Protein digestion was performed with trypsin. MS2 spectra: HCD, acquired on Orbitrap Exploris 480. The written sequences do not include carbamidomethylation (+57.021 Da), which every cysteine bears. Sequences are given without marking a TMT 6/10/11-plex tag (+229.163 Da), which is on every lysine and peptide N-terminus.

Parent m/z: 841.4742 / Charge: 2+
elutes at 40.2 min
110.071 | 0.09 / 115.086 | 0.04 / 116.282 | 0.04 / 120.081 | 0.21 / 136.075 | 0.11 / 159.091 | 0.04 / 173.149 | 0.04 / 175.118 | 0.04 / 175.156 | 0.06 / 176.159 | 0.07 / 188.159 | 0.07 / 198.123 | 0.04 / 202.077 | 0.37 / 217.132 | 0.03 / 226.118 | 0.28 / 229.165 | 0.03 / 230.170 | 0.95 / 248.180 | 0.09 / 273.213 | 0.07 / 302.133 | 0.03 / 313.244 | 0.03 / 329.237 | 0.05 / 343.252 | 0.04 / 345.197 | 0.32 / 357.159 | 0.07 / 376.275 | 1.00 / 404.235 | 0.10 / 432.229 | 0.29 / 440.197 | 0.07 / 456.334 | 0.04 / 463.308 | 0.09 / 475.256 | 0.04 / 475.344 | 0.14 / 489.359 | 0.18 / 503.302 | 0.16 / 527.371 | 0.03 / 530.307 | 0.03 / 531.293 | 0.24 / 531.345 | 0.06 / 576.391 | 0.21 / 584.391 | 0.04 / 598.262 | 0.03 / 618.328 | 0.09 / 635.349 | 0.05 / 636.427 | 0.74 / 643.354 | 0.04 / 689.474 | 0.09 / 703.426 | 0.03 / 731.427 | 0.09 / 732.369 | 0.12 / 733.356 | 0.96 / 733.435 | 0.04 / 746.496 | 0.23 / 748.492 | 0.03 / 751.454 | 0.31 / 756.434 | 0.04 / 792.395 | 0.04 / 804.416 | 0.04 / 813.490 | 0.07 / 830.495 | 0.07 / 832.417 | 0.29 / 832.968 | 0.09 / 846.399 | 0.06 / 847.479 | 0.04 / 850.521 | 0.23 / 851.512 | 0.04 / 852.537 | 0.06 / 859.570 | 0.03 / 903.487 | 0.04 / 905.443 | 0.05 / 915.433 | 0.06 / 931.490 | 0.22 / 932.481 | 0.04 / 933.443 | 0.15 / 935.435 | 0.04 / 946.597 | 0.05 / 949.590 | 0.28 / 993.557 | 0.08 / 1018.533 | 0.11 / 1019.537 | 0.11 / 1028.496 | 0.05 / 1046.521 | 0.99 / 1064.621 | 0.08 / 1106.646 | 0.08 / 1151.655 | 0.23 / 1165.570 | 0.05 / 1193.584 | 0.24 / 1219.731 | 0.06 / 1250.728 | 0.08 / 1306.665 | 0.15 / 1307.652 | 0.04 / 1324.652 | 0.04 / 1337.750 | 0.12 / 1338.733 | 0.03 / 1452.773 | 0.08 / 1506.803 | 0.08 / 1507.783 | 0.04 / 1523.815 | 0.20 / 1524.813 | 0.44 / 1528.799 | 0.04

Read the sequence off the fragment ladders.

Since the precursor at m/z 841.4742 has charge 2+, its neutral mass is 1680.934 Da.

y series, read from the C-terminus, starting from water plus a proton (19.018):
y1 376.275: +357.257 = K(+229.16)
y2 489.359: +113.084 = L/I
y3 636.427: +147.068 = F
y4 751.454: +115.027 = D
y5 850.521: +99.067 = V
y6 949.590: +99.069 = V
y7 1064.621: +115.031 = D
y8 1151.655: +87.034 = S
y9 1250.728: +99.073 = V
y10 1337.750: +87.022 = S
End of the y ladder to MH+: 344.19 = D with the terminal +229.16

b series read N-terminus first; origin at a proton (1.007):
b1 345.197: +344.190 = D with the terminal +229.16
b2 432.229: +87.032 = S
b3 531.293: +99.064 = V
b4 618.328: +87.035 = S
b5 733.356: +115.028 = D
b6 832.417: +99.061 = V
b7 931.490: +99.073 = V
b8 1046.521: +115.031 = D
b9 1193.584: +147.063 = F
b10 1306.665: +113.081 = L/I
Interval from the last b ion to the full peptide (MH+ less H2O): 357.27 = K(+229.16)

Peptide match DSVSDVVDFIK; calc. mass 1680.934 Da. These steps cannot tell L from I.

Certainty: firm
Assignments: {"imm. F": 120.081, "tag ion": 230.170, "VSD internal": 302.133, "b1": 345.197, "y1": 376.275, "a2": 404.235, "b2": 432.229, "VDFI internal": 475.256, "y2": 489.359, "a3": 503.302, "b3": 531.293, "b4": 618.328, "y3": 636.427, "b5": 733.356, "y4": 751.454, "b6": 832.417, "y5": 850.521, "b7": 931.490, "y6": 949.590, "b8": 1046.521, "y7": 1064.621, "y8": 1151.655, "b9": 1193.584, "y9": 1250.728, "b10": 1306.665, "y10": 1337.750}